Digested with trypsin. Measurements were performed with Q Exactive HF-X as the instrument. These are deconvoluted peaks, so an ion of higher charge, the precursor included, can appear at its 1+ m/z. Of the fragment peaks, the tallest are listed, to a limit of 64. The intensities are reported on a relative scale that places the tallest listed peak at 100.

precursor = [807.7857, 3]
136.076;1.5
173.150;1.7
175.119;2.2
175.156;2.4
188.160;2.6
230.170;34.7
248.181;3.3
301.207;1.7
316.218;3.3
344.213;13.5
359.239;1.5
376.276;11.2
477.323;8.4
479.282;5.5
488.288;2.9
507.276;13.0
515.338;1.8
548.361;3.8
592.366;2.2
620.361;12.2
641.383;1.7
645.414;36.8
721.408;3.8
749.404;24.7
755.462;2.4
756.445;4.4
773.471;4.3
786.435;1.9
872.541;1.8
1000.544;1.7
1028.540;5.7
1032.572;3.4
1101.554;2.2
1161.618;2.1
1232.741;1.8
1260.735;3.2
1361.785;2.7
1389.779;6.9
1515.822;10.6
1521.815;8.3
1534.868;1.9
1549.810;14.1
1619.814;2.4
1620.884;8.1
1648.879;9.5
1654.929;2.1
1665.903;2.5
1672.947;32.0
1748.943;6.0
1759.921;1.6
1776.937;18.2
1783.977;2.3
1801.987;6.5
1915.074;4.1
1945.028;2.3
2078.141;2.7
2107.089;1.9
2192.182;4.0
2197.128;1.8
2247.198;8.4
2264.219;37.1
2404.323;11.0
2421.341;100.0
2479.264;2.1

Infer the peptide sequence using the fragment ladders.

At charge 3+, a precursor m/z of 807.7857 gives a neutral mass of 2420.335 Da.

The y series is read from the C-terminus and starts from water plus a proton (19.018):
y1 376.276: +357.258 = K(+229.16)
y2 477.323: +101.047 = T
y3 548.361: +71.038 = A
y4 645.414: +97.053 = P
y5 773.471: +128.057 = Q
y6 872.541: +99.070 = V
y7 1032.572: +160.031 = C(+57.02)
y8 1161.618: +129.046 = E
y? 1672.947: +511.329 = a gap of unknown composition
y? 1801.987: +129.040 = E
y? 1915.074: +113.087 = L/I
y? 2078.141: +163.067 = Y
Mass difference, last y ion to MH+: 343.20 = N with the terminal +229.16

Series: b; read from: N-terminus; start: a proton (1.007):
b1 344.213: +343.206 = N with the terminal +229.16
b2 507.276: +163.063 = Y
b3 620.361: +113.085 = L/I
b4 749.404: +129.043 = E
b? 1260.735: +511.331 = a gap of unknown composition
b? 1389.779: +129.044 = E
b? 1549.810: +160.031 = C(+57.02)
b? 1648.879: +99.069 = V
b? 1776.937: +128.058 = Q
b? 1945.028: +168.091 = a gap consistent with A + P
MH+ minus water minus the last b ion: 458.30 = a gap consistent with K(+229.16) + T

So far the sequence reads (+229.16)-NYLE[511.331]EC(+57.02)VQPATK(+229.16), with masses in place of the unread parts. L = Leu or Ile.

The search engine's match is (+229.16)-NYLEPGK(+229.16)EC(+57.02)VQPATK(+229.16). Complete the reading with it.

- PGK(+229.16): calculated 511.332, observed 511.331
Total: 2420.334 Da calculated, 2420.335 Da from the precursor.

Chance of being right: 99%
Fragment ions:
- 376.276: y1
- 477.323: y2
- 548.361: y3
- 645.414: y4
- 773.471: y5
- 872.541: y6
- 1032.572: y7
- 1161.618: y8
- 1672.947: y11
- 1801.987: y12
- 1915.074: y13
- 2078.141: y14
- 344.213: b1
- 507.276: b2
- 620.361: b3
- 749.404: b4
- 1260.735: b7
- 1389.779: b8
- 1549.810: b9
- 1648.879: b10
- 1776.937: b11
- 1945.028: b13
- 755.462: y5-H2O
- 756.445: y5-NH3
- 1654.929: y11-H2O
- 1783.977: y12-H2O
- 1759.921: b11-NH3
- 316.218: a1
- 479.282: a2
- 592.366: a3
- 721.408: a4
- 1232.741: a7
- 1361.785: a8
- 1521.815: a9
- 1620.884: a10
- 1748.943: a11
- 2421.341: precursor
- 641.383: int(EPGK(+229.16))
- 136.076: Y immonium
- 230.170: intact tag